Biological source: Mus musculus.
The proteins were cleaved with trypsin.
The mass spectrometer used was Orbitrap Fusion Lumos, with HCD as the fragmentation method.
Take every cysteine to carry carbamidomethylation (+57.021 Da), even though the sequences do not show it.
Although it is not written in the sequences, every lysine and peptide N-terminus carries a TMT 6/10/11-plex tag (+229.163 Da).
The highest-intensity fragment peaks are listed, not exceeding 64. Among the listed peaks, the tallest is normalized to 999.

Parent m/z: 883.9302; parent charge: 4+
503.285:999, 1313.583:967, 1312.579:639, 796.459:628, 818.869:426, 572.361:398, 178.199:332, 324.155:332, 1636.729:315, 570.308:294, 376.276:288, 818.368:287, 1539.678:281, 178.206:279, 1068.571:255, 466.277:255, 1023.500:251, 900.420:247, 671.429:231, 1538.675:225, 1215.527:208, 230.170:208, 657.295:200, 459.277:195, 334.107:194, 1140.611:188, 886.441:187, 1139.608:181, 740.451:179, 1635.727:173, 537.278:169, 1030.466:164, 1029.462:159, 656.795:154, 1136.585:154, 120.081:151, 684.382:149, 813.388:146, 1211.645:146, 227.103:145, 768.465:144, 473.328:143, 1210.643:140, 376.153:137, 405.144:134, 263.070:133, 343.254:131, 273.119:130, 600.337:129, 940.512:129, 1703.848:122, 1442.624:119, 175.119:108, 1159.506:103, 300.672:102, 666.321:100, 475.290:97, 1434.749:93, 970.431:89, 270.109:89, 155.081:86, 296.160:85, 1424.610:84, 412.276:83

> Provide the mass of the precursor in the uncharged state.
3531.692 Da, i.e. (m/z − 1.00728) × 4.

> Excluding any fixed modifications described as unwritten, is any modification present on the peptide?
Yes, oxidation on M11.

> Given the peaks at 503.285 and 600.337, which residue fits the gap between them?
Difference 97.052, in line with proline (P) (residue mass 97.053).

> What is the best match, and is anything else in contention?
- LCPPVSGQAAM[Oxidation]DIVVNPPEPGEESFEQFSR (prob. 99%)

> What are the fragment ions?
y1	175.119
y4	537.278
y5	666.321
y6	813.388
y7	900.420
y8	1029.462
y10	1215.527
y11	1312.579
y11 2+	656.795
y13	1538.675
y14	1635.727
y14 2+	818.368
b1	343.254
b2	503.285
b3	600.337
b5	796.459
b7	940.512
b8	1068.571
b9	1139.608
b10	1210.643
a2	475.290
a5	768.465
SGQ internal	273.119
PPE internal	324.155
AM[Oxidation]D internal	334.107
M[Oxidation]DI internal	376.153
AAM[Oxidation]D internal	405.144
Imm-F	120.081
cleaved tag	230.170
y11 2+ M+1	657.295
y14 2+ M+1	818.869
y8 M+1	1030.466
b9 M+1	1140.611
b10 M+1	1211.645
y11 M+1	1313.583
y13 M+1	1539.678
y14 M+1	1636.729